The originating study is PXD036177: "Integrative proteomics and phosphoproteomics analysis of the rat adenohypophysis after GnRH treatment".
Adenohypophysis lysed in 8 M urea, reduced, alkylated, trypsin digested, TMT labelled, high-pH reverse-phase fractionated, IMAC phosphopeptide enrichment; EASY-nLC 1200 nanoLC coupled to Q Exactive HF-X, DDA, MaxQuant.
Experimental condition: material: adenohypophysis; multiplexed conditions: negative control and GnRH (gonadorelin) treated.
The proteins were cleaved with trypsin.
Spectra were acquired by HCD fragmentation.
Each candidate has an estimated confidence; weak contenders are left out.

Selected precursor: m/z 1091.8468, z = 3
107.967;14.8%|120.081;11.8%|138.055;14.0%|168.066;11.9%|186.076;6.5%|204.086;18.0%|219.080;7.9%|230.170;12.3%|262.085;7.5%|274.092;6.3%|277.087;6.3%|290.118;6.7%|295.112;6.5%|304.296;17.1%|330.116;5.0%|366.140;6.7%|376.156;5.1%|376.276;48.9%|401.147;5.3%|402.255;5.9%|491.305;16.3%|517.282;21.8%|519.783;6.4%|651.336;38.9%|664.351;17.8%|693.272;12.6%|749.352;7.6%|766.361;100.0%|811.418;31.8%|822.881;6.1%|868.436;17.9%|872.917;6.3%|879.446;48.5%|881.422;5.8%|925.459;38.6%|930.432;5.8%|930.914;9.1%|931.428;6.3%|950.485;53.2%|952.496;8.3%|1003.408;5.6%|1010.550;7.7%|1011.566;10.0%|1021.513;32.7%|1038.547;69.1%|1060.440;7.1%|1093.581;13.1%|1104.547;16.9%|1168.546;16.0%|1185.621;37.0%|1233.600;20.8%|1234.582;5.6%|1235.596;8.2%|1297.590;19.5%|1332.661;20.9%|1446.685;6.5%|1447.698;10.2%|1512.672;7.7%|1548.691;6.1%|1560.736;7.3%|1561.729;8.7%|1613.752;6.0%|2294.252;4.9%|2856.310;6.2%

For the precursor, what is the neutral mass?
3272.519 Da, where the mass equals 3 times (m/z − 1.00728).

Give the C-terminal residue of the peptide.
Lysine, written K.

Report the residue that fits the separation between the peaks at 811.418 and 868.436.
The gap amounts to 57.018; the matching residue is glycine (G) at residue mass 57.021.

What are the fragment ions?
m/z 376.276: y1
m/z 491.305: y2
m/z 651.336: y3
m/z 766.361: y4
m/z 879.446: y5
m/z 950.485: y6
m/z 1021.513: y7
m/z 1168.546: y8
m/z 1297.590: y9
m/z 402.255: b2
m/z 517.282: b3
m/z 664.351: b4
m/z 811.418: b5
m/z 868.436: b6
m/z 925.459: b7
m/z 1038.547: b8
m/z 1185.621: b9
m/z 1332.661: b10
m/z 1446.685: b11
m/z 1560.736: b12
m/z 1233.600: y9-CH4SO
m/z 1447.698: y11-CH4SO
m/z 1010.550: a8
m/z 219.080: int. M(ox)A
m/z 262.085: int. M(ox)N
m/z 277.087: int. EM(ox)
m/z 290.118: int. M(ox)AA
m/z 295.112: int. FM(ox)
m/z 376.156: int. VEM(ox)
m/z 120.081: imm F
m/z 230.170: whole tag
m/z 1561.729: b12 isotope

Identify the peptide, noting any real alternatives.
(tmt)-ATDFFGGIFM(ox)NNTTDVEM(ox)AAIDC(cam)DK(tmt)
Reliability: near certain, 99%

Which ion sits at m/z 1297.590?
m/z 1297.590 represents y9, namely the last 9 residues (EMAAIDCDK), charge 1+.

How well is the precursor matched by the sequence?
m/z (calc) = 1091.8433; error = +3.2 ppm.

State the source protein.
SEC24 homolog D, COPII coat complex component (ENSRNOG00000070921, A0A8I6AII2), residues 721 to 745 (other genes whose proteins hold it: 2).

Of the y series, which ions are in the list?
y1, y2, y3, y4, y5, y6, y7, y8 and y9.